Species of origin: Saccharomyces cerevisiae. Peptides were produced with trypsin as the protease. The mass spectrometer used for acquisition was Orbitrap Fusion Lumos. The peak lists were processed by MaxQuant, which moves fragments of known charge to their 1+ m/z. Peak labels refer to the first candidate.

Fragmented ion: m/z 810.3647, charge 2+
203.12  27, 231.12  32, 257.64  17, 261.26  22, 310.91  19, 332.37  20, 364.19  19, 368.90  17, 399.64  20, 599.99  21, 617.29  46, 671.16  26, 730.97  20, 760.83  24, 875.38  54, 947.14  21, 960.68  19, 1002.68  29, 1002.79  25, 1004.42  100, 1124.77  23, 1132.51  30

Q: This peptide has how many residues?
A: 13 residues.

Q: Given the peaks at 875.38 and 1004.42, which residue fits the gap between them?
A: That is a gap of 129.04, so it matches glutamate (E) (residue mass 129.04).

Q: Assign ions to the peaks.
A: y5 617.29, y7 875.38, y8 1004.42, y9 1132.51, y12^2 760.83, b2 231.12, a2 203.12

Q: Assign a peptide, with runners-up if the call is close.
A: VMEQKEEESPEER (0.99)

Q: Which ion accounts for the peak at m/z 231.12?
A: Peak at m/z 231.12, assigned b2: the first 2 residues (VM), charge 1+.